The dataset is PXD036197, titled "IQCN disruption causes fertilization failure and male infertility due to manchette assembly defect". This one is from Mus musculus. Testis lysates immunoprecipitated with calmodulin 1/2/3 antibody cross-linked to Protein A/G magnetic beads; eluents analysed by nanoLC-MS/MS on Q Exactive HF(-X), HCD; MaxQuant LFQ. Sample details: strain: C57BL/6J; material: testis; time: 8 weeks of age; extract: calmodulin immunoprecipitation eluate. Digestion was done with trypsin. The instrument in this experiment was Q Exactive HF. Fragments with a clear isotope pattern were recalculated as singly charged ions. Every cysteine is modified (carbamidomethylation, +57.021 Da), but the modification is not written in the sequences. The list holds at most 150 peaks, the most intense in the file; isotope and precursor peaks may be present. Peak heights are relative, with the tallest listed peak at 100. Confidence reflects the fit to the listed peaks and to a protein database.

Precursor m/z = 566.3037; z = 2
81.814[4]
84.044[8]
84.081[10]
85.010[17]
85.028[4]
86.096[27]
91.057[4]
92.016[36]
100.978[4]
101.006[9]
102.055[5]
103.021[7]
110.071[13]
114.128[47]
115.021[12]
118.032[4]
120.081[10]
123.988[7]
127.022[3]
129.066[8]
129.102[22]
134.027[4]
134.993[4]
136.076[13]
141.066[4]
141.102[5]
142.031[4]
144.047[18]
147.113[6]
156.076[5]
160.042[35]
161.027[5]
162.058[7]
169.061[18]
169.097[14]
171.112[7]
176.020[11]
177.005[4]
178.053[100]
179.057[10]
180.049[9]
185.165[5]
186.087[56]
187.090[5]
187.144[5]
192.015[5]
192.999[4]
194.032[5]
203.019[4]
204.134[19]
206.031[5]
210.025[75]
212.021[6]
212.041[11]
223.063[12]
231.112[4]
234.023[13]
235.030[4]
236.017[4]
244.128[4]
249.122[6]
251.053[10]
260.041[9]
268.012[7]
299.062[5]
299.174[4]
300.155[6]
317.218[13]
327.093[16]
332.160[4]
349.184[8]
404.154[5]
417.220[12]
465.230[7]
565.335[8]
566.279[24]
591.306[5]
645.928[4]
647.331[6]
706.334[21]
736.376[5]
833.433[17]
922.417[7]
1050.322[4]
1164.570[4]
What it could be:
- GQLPAVTSSSGK (confident)
Modifications: none
Formula: C47H82N14O18
Monoisotopic mass: 1130.5932 Da
Intensity explained: 22%
Cleavages seen: 6 of 11
From protein: Transmembrane protein 89 (Tmem89, Q9DA04)
Location: 107-118
Precursor neutral mass: 1130.593 Da
Residues the ladder does not order: G1-Q2, A5-T7
Peaks accounted for: 186.09 (b2); 86.10 (L/I immonium); 129.10 (y1-H2O); 204.13 (y2); 169.06 (b2-NH3); 833.43 (y9); 417.22 (y9²⁺); 84.08 (K-NH3 immonium); 84.04 (Q-NH3 immonium); 465.23 (y5); 647.33 (y7-H2O); 147.11 (y1); 736.38 (y8); 187.09 (b2+i); 299.17 (b3)